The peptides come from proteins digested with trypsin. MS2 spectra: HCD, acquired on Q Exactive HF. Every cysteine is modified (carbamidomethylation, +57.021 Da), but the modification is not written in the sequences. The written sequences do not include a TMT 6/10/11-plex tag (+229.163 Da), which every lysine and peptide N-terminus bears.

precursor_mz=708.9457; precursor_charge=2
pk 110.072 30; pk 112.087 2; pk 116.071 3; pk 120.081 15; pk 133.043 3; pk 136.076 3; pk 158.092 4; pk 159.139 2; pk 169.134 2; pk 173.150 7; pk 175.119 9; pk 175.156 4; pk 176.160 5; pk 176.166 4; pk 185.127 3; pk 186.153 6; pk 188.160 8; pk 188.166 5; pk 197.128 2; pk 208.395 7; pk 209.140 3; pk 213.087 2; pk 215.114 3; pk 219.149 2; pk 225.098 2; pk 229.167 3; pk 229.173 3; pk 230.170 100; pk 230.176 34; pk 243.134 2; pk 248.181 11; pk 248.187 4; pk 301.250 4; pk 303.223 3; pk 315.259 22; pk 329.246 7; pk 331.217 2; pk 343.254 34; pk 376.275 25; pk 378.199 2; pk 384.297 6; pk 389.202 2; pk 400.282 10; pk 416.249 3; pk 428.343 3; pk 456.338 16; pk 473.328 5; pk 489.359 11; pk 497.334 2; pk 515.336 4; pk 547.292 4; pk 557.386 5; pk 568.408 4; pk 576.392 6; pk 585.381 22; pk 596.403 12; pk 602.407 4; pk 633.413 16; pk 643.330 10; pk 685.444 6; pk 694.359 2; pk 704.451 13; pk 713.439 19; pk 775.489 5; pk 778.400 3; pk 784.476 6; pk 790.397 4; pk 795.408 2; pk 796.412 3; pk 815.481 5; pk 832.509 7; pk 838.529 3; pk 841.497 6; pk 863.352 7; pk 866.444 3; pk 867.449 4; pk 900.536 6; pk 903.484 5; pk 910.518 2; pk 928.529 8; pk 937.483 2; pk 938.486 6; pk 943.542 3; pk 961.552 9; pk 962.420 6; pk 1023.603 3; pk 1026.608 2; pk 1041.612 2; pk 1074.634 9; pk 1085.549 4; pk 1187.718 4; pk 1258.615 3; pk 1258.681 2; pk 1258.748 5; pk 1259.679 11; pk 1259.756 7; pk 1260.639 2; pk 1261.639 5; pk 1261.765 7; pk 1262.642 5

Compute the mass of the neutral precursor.
1415.877 Da, where the mass equals 2 times (m/z − 1.00728).

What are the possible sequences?
LLEQAGSLK (prob. 0.99)

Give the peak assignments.
230.170 is cleaved tag, 343.254 is b1, 376.275 is y1, 315.259 is a1, 585.381 is b3, 713.439 is b4, 456.338 is b2, 633.413 is y4, 704.451 is y5, 489.359 is y2, 961.552 is y7, 1074.634 is y8, 928.529 is b7, 832.509 is y6, 784.476 is b5, 900.536 is a7, 841.497 is b6, 685.444 is a4, 576.392 is y3, 557.386 is a3, 815.481 is y6-NH3, 428.343 is a2, 943.542 is y7-H2O, 1023.603 is b8-H2O, 1041.612 is b8, 910.518 is b7-H2O
Another precursor seems to contribute: TSEFTAAFVGR, 2+, precursor 707.88. Ions: 175.119 is y1, 547.292 is b3, 694.359 is b4, 795.408 is b5, 866.444 is b6, 937.483 is b7